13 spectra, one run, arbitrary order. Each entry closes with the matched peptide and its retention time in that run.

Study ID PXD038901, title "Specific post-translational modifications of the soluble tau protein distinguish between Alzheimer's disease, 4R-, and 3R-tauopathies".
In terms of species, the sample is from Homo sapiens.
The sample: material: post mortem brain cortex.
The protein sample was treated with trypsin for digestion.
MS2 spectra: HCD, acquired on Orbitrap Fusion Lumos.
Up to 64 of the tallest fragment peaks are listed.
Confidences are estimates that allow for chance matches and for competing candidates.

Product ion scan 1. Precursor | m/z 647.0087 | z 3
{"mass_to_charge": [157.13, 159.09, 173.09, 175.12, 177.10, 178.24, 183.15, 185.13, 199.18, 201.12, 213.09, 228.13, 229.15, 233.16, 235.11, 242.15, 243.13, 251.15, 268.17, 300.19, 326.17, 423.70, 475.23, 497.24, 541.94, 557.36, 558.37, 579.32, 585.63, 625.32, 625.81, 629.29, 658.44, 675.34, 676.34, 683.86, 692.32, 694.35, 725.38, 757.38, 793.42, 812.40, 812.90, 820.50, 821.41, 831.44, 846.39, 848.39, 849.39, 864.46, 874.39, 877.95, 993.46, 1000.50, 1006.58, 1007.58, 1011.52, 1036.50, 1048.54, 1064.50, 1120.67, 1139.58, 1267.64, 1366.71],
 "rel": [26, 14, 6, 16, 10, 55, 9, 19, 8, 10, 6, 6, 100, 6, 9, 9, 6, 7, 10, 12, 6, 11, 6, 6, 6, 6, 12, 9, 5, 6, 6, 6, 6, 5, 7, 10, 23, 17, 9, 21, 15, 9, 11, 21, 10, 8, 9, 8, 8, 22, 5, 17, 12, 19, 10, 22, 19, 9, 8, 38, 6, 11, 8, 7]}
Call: ALLQM[Oxidation]VQQFAVDFEKR
Estimated probability: 99%
Runners-up: nothing close
Peak annotations:
a2 157.13
y1 175.12
b2 185.13
int(QQFA) 475.23
y4 579.32
y14(3+) 585.63
y10-18(2+) 625.32
y10-17(2+) 625.81
y11-17(2+) 675.34
y5-18 676.34
y11(2+) 683.86
y5 694.35
y12-64(2+) 725.38
y12(2+) 757.38
y6 793.42
y13-18(2+) 812.40
y13-17(2+) 812.90
y13(2+) 821.41
y7 864.46
y14(2+) 877.95
y8 1011.52
y9 1139.58
y10 1267.64
y11 1366.71
tR = 49.9 min

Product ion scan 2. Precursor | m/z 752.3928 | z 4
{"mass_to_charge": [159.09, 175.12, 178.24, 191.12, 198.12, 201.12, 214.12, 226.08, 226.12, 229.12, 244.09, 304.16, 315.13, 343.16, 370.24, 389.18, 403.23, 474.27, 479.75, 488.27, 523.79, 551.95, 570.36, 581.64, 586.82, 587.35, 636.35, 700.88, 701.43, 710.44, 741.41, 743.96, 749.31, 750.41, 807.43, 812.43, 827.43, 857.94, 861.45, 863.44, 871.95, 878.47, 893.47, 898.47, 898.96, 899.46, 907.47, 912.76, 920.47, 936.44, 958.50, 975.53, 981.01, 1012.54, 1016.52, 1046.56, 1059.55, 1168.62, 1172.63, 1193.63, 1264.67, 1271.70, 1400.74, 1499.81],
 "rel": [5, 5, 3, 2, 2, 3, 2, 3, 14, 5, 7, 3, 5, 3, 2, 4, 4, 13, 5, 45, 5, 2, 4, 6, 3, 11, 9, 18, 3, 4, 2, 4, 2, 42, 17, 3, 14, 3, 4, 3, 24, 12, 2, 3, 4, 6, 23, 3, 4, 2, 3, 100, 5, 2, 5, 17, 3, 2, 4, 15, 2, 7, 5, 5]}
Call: KAGLSLKDMDLVEVNEAFAPQYLAVER
Estimated probability: 99%
Runners-up: nothing close
Peak annotations:
y1 175.12
int(PQ-28) 198.12
int(LS) 201.12
int(VN) 214.12
int(NE-18) 226.08
int(PQ) 226.12
int(DL) 229.12
int(NE) 244.09
y2 304.16
int(NEA) 315.13
int(EVN) 343.16
b4 370.24
int(PQY) 389.18
y3 403.23
y4 474.27
y8-17(2+) 479.75
y8(2+) 488.27
y9(2+) 523.79
b6 570.36
b16(3+) 581.64
b11(2+) 586.82
y5 587.35
b12(2+) 636.35
b13(2+) 700.88
b14-18(2+) 741.41
y6 750.41
b15(2+) 807.43
y7-17 861.45
b16-17(2+) 863.44
b16(2+) 871.95
y7 878.47
b17-18(2+) 898.47
b17-17(2+) 898.96
b17-17(2+) M+1 899.46
b17(2+) 907.47
y8-17 958.50
y8 975.53
b18(2+) 981.01
b19(2+) 1016.52
y9 1046.56
b10 1059.55
b11 1172.63
y10 1193.63
y11 1264.67
b12 1271.70
b13 1400.74
b14 1499.81
tR = 48.5 min

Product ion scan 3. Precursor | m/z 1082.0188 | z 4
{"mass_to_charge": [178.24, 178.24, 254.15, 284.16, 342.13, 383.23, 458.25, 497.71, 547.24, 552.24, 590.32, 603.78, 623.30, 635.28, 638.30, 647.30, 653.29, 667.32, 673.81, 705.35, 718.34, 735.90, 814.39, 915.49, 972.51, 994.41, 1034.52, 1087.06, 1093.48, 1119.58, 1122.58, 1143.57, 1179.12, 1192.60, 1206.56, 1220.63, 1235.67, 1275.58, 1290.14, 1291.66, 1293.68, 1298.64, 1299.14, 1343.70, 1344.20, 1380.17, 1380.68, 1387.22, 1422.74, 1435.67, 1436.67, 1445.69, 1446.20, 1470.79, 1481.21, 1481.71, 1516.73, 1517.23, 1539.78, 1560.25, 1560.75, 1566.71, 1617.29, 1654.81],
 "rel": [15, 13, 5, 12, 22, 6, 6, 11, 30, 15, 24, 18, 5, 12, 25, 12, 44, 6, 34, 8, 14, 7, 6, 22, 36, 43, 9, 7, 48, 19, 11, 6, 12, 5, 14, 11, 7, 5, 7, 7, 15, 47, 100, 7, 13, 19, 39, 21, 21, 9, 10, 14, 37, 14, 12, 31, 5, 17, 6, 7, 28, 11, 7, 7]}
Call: HGEEVTPEDVLSAAMYPDVFAHFKDFTATFGPLDSLNTR
Estimated probability: 99%
Runners-up: nothing close
Peak annotations:
int(PED) 342.13
y8(2+) 458.25
b9(2+) 497.71
b10(2+) 547.24
b5 552.24
y5 590.32
b11(2+) 603.78
b6-18 635.28
b12-18(2+) 638.30
b12(2+) 647.30
b6 653.29
int(PDVFAH) 667.32
b13-18(2+) 673.81
y6 705.35
b14(2+) 718.34
y8 915.49
y9 972.51
b9 994.41
b10 1093.48
y10 1119.58
y21(2+) 1192.60
b11 1206.56
y11 1220.63
b12-18 1275.58
y23-17(2+) 1290.14
y12 1291.66
y23(2+) 1298.64
y23(2+) M+1 1299.14
y24(2+) 1380.17
y24(2+) M+1 1380.68
b14 1435.67
b14 M+1 1436.67
y25(2+) 1445.69
y25(2+) M+1 1446.20
y26(2+) 1481.21
y26(2+) M+1 1481.71
y27(2+) 1516.73
y27(2+) M+1 1517.23
y14 1539.78
y28(2+) 1560.25
b15 1566.71
y15 1654.81
tR = 56.1 min

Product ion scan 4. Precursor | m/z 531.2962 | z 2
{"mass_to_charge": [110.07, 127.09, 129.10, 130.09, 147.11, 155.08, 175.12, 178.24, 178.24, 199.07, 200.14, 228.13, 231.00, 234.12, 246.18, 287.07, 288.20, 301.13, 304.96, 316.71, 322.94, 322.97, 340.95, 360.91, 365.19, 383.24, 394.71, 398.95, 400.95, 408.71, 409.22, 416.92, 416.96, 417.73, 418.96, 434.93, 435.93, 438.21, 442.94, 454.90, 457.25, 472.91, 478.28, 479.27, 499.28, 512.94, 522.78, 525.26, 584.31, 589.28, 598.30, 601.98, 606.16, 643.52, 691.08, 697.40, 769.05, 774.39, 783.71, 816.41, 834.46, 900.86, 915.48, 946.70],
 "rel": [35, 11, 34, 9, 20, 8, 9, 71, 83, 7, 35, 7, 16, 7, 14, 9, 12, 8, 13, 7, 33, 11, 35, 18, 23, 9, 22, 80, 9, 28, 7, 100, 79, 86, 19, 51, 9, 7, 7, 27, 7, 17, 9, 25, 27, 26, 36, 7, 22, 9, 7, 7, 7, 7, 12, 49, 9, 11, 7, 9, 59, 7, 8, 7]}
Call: NLHLNSHVK
Estimated probability: 99%
Runners-up: nothing close
Peak annotations:
H immonium 110.07
y1-18 129.10
y1-17 130.09
y1 147.11
a2 200.14
b2 228.13
y2 246.18
b3 365.19
y3 383.24
b7(2+) 408.71
y7-17(2+) 409.22
y7(2+) 417.73
int(NSHV) 438.21
b4 478.28
p-17(2+) 522.78
y5 584.31
y6 697.40
b7 816.41
y7 834.46
b8 915.48
tR = 15.7 min

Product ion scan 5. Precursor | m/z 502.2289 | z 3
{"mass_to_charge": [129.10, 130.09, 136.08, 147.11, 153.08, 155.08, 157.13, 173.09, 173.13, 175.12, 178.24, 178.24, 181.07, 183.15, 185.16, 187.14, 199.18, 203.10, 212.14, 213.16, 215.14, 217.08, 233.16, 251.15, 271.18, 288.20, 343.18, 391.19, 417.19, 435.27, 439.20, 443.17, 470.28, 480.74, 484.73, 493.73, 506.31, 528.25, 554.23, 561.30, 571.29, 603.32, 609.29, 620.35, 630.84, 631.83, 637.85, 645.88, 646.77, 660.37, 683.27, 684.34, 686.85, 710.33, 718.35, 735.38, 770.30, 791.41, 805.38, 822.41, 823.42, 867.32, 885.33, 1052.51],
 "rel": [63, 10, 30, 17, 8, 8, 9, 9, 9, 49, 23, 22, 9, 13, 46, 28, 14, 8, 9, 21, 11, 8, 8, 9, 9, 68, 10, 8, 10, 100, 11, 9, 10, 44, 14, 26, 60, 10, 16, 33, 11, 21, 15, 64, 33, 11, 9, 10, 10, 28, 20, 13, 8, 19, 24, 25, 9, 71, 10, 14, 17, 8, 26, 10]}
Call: M[Oxidation]KYDESDNAFIR
Estimated probability: 98%
Runners-up: nothing close
Peak annotations:
Y immonium 136.08
y1 175.12
b2-64 212.14
int(ES) 217.08
y2-17 271.18
y2 288.20
y3 435.27
b3 439.20
b7(2+) 443.17
y4 506.31
b4 554.23
y5-17 603.32
y5 620.35
b5 683.27
y6-17 718.35
y6 735.38
b6 770.30
y7-17 805.38
y7 822.41
b7-18 867.32
b7 885.33
tR = 24.6 min

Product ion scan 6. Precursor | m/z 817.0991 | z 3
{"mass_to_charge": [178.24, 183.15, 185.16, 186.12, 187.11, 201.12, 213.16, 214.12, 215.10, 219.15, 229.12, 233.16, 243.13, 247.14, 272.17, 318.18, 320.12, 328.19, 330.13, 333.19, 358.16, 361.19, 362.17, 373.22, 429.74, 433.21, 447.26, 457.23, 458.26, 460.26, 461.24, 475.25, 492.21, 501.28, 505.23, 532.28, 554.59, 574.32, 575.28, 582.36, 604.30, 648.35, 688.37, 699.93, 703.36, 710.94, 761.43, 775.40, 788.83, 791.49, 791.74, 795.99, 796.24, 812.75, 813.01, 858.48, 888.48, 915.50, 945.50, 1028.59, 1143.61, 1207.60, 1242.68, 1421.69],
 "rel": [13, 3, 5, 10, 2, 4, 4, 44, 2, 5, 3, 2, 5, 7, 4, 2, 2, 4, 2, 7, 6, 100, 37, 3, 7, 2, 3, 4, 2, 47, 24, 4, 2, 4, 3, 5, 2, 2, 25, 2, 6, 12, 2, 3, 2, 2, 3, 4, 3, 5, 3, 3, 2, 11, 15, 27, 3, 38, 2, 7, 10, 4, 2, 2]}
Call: VIATGFADLGFDVDIGPLFQTPR
Estimated probability: 99%
Runners-up: nothing close
Peak annotations:
a2 185.16
b2 213.16
y2 272.17
int(LGF) 318.18
int(GFD) 320.12
int(VDI) 328.19
int(DVD) 330.13
int(FDV) 362.17
y3 373.22
y7(2+) 429.74
int(DLGF) 433.21
y8(2+) 458.26
y4 501.28
y5 648.35
y6 761.43
b8 775.40
y7 858.48
b9 888.48
y8 915.50
b10 945.50
y9 1028.59
y10 1143.61
b12 1207.60
y11 1242.68
b14 1421.69
tR = 57.5 min

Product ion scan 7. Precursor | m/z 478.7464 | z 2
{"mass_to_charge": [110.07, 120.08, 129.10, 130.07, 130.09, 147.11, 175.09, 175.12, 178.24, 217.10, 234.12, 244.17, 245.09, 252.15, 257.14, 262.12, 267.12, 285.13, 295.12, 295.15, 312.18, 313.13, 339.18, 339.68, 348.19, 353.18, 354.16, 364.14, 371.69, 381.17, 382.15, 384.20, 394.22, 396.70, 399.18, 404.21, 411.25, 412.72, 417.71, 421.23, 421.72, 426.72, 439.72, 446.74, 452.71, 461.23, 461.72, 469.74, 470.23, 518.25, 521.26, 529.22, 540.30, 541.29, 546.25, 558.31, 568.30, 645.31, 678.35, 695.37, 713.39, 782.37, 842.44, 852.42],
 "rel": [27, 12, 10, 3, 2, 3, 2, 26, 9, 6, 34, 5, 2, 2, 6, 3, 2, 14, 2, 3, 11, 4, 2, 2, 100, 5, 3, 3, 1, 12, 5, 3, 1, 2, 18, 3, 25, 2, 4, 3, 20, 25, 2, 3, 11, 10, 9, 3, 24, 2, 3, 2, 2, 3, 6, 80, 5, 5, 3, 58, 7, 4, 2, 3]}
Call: NFHFVHR
Estimated probability: 99%
Runners-up: nothing close
Peak annotations:
H immonium 110.07
F immonium 120.08
y1 175.12
a2 234.12
b2-17 245.09
int(FH-28) 257.14
b2 262.12
int(FH) 285.13
y2-17 295.15
y2 312.18
y5-17(2+) 339.68
y5(2+) 348.19
b3-18 381.17
b3-17 382.15
int(HFV) 384.20
y3-17 394.22
b3 399.18
y3 411.25
y6(2+) 421.72
p-18(2+) 469.74
p-17(2+) 470.23
a4 518.25
int(HFVH) 521.26
b4-17 529.22
y4-18 540.30
y4-17 541.29
b4 546.25
y4 558.31
b5 645.31
y5-17 678.35
y5 695.37
b6 782.37
y6 842.44
tR = 18.4 min

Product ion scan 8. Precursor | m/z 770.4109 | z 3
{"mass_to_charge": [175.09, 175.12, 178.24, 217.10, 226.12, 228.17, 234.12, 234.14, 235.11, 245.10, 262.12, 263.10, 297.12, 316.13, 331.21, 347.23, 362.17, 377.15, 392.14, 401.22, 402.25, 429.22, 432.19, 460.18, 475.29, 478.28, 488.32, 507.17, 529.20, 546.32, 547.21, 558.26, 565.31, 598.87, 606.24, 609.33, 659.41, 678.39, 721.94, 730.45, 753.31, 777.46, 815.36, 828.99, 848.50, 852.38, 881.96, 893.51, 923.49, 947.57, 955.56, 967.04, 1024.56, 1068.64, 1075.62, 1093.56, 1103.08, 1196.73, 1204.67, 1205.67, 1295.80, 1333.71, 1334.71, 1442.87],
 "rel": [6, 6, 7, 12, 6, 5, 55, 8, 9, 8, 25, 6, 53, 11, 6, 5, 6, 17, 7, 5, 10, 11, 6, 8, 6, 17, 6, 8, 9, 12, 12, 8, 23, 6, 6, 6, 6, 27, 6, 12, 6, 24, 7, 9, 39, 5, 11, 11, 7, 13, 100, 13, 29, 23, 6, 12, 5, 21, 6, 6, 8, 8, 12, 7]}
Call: NFDFEDVFVKIPQAIAQLSK
Estimated probability: 99%
Runners-up: nothing close
Peak annotations:
int(PQ) 226.12
int(VK) 228.17
a2 234.12
y2 234.14
int(FD-28) 235.11
b2-17 245.10
b2 262.12
int(FD) 263.10
y3 347.23
int(DVF) 362.17
b3 377.15
int(DFE) 392.14
y4 475.29
y9(2+) 478.28
int(FVKI) 488.32
int(DFED) 507.17
y5 546.32
y11(2+) 598.87
int(PQAIAQ) 609.33
y6 659.41
y13(2+) 721.94
y7 730.45
y15(2+) 828.99
y16(2+) 893.51
y9 955.56
y17(2+) 967.04
y18(2+) 1024.56
y10 1068.64
y11 1196.73
y12 1295.80
y13 1442.87
tR = 57.1 min

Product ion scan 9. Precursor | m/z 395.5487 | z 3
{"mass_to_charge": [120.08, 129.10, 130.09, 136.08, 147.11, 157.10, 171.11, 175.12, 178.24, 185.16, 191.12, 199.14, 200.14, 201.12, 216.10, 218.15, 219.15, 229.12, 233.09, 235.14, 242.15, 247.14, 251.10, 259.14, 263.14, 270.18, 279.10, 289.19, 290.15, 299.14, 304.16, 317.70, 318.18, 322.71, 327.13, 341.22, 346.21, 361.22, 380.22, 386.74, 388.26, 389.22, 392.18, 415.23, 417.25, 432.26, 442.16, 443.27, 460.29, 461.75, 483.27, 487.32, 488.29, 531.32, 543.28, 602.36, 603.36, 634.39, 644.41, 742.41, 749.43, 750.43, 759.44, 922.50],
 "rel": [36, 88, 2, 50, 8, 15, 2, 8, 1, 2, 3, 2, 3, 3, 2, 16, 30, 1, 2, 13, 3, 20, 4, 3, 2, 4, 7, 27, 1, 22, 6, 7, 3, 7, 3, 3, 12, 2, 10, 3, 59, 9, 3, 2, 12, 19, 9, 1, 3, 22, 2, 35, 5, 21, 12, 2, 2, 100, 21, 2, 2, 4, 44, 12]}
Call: VYYDLVKER
Estimated probability: 99%
Runners-up: nothing close
Peak annotations:
Y immonium 136.08
y1 175.12
a2 235.14
b2 263.14
y2 304.16
y5(2+) 322.71
y6(2+) 380.22
int(YDL) 392.18
y3-17 415.23
y3 432.26
int(YYD) 442.16
y7(2+) 461.75
y4 531.32
y8(2+) 543.28
y5 644.41
y6-17 742.41
y6 759.44
y7 922.50
Apparently also in the isolation window: GVFVVAAK [z=2] - y1 147.11, b2 157.10, y2 218.15, y3 289.19, y4 388.26, y5 487.32, y6 634.39
tR = 25.8 min

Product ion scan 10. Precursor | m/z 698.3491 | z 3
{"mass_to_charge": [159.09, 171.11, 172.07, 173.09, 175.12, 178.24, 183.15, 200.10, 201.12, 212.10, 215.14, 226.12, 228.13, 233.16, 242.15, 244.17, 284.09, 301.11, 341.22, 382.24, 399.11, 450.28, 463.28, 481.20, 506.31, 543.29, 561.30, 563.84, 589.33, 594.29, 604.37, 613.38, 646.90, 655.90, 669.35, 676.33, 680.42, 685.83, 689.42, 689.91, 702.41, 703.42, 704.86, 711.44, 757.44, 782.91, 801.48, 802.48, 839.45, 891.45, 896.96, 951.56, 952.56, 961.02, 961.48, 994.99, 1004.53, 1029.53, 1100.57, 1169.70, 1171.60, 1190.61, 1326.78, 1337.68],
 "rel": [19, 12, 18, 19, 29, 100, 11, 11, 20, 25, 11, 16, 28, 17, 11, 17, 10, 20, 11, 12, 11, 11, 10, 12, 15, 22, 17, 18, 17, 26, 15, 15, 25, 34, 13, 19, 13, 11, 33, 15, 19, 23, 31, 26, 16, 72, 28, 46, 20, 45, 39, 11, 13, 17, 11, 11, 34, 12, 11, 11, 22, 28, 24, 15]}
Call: NGEDLGVAFWISKDSLADR
Estimated probability: 99%
Runners-up: nothing close
Peak annotations:
W immonium 159.09
b2 172.07
y1 175.12
int(GVA) 228.13
b3-17 284.09
b3 301.11
int(LGVA) 341.22
b4-17 399.11
y5-18 543.29
y5 561.30
y11(2+) 669.35
y6 676.33
y12(2+) 704.86
y14(2+) 782.91
y15(2+) 839.45
y8 891.45
y16(2+) 896.96
y17(2+) 961.48
y9 1004.53
y10 1190.61
y11 1337.68
tR = 47.0 min

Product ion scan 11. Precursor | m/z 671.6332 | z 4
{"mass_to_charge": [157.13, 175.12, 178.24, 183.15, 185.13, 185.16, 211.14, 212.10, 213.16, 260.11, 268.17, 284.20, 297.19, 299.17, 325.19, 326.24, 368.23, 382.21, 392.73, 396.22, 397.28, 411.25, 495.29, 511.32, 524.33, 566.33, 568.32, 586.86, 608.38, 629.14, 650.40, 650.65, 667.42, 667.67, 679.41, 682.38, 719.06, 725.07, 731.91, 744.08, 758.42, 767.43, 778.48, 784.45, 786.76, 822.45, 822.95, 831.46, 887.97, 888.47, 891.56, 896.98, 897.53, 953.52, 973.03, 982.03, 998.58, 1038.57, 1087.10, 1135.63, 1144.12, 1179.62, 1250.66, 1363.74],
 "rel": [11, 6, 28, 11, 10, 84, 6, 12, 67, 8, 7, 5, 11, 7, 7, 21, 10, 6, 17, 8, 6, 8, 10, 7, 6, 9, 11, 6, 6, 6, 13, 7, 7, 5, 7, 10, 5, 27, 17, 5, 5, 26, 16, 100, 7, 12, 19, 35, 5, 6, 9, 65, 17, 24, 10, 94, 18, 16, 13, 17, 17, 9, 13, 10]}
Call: LVLAGGPLGLMQAVLDHTIPYLHVR
Estimated probability: 99%
Runners-up: nothing close
Peak annotations:
int(LA-28) 157.13
y1 175.12
int(PL-28) 183.15
int(LA) 185.13
a2 185.16
int(PL) 211.14
int(GGP) 212.10
b2 213.16
int(MQ) 260.11
int(GPL) 268.17
int(VLA) 284.20
int(QAV) 299.17
int(GGPL) 325.19
b3 326.24
y6(2+) 392.73
b4 397.28
y3 411.25
b6 511.32
y4 524.33
y9(2+) 568.32
b7 608.38
y11(2+) 682.38
y19(3+) 725.07
y12(2+) 731.91
y20(3+) 744.08
y13-18(2+) 758.42
y13(2+) 767.43
b9 778.48
y6 784.45
y22(3+) 786.76
y14-18(2+) 822.45
y14-17(2+) 822.95
y14(2+) 831.46
y15-18(2+) 887.97
y15-17(2+) 888.47
b10 891.56
y15(2+) 896.98
y7 897.53
y16(2+) 953.52
y17-18(2+) 973.03
y17(2+) 982.03
y8 998.58
y18(2+) 1038.57
y19(2+) 1087.10
y9 1135.63
y21(2+) 1144.12
y10 1250.66
y11 1363.74
tR = 58.1 min

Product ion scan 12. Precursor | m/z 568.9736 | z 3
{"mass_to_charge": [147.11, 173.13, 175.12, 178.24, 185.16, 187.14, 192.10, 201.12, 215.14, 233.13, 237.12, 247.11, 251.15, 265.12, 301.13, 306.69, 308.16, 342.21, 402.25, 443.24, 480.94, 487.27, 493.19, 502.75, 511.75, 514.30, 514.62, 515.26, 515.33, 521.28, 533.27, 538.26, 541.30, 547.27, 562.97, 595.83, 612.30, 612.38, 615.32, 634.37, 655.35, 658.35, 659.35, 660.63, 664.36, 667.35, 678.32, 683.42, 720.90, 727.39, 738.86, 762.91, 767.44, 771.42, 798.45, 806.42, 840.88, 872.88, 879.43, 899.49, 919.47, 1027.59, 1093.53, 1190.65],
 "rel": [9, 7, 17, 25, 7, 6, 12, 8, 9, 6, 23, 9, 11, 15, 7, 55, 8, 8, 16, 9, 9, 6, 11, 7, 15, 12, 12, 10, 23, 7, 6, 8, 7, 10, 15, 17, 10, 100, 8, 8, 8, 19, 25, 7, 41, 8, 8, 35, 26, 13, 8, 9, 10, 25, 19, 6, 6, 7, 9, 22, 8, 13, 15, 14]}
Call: YTLHYKTDAPLNIR
Estimated probability: 99%
Runners-up: nothing close
Peak annotations:
y1 175.12
int(TL-28) 187.14
int(TL) 215.14
a2 237.12
b2-18 247.11
int(LH) 251.15
b2 265.12
int(HY) 301.13
y5(2+) 306.69
y6(2+) 342.21
y3 402.25
y11(3+) 443.24
y12(3+) 480.94
a4 487.27
b8-18(2+) 502.75
b8(2+) 511.75
y9(2+) 514.30
y13(3+) 514.62
b4 515.26
y4 515.33
b9-18(2+) 538.26
b9(2+) 547.27
p-18(3+) 562.97
y10(2+) 595.83
y5 612.38
y11-18(2+) 655.35
y11(2+) 664.36
b5 678.32
y6 683.42
y12(2+) 720.90
y13-17(2+) 762.91
y13(2+) 771.42
y7 798.45
b6 806.42
y8 899.49
y9 1027.59
b9 1093.53
y10 1190.65
tR = 28.3 min

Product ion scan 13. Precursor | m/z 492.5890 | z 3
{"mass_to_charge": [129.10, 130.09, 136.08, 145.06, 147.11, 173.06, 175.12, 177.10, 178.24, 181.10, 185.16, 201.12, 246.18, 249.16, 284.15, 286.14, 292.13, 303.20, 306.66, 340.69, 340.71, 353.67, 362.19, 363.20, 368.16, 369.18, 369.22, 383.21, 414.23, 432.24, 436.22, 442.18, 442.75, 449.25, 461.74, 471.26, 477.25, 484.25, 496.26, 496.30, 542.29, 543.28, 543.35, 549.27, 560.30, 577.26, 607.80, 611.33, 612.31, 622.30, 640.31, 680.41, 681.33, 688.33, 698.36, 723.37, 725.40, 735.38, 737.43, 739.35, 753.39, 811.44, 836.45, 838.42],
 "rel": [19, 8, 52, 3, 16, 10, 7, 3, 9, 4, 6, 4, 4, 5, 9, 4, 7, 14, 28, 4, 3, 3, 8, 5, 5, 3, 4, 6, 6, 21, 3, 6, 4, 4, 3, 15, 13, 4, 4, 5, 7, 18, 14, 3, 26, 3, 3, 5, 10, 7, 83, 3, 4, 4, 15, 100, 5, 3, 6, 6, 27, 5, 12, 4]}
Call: SGKGFYIYQEGVK
Estimated probability: 99%
Runners-up: nothing close
Peak annotations:
y1-18 129.10
y1-17 130.09
Y immonium 136.08
b2 145.06
y1 147.11
y2 246.18
int(EGV) 286.14
int(YQ) 292.13
y3 303.20
y6-17(2+) 353.67
y6(2+) 362.19
int(GFY) 368.16
y4-18 414.23
y4 432.24
a5 449.25
b5 477.25
int(KGFY) 496.26
y5-18 542.29
y5-17 543.28
y5 560.30
a6 612.31
b6-18 622.30
b6 640.31
y6 723.37
a7 725.40
b7-18 735.38
b7 753.39
y7 836.45
tR = 27.4 min